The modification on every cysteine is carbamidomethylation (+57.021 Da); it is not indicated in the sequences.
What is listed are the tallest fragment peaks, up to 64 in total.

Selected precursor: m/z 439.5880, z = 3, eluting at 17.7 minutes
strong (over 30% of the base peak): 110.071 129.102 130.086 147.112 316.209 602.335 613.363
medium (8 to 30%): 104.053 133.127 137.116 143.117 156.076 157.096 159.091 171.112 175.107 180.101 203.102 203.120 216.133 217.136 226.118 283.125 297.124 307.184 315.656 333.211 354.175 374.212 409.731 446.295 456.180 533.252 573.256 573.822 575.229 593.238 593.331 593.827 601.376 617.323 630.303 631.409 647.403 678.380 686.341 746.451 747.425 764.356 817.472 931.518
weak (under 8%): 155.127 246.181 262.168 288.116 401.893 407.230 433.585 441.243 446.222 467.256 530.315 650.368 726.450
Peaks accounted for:
147.112	y1 +K
246.181	y2 +V
333.211	y3 +S
446.295	y4 +L
631.409	y6 +GK
316.209	y6^2
817.472	y8 +AD
931.518	y9 +N
530.315	y10^2 +K
573.822	y11^2 +S
602.335	y12^2 +G
401.893	y12^3
171.112	b2 +LG
686.341	b7
129.102	y1-H2O
130.086	y1-NH3
593.331	y12-H2O^2
593.827	y12-NH3^2
143.117	a2
433.585	prec-H2O^3
Call: LGSKNADGKLSVK (prob. 99%)
Chemical formula: C56H101N17O19 | Precursor error: -2.9 ppm | Intensity explained: 43% | Bonds covered: 10 of 12 | Source protein: Costars family protein ABRACL (ABRACL, Q9P1F3) | Taxon: Homo sapiens | Measured neutral mass: 1315.742 Da | Order not shown by the fragments: A6-D7, G8-K9

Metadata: Species of origin: Homo sapiens. The sample: extract: whole proteome; method: triplex SILAC (light/medium/heavy), basic reversed-phase fractionation, Q Exactive; silac mix: light lenalidomide 1 uM, medium lenalidomide 10 uM, heavy DMSO; fraction: 19. The enzyme used for digestion was trypsin. Fragmentation: HCD.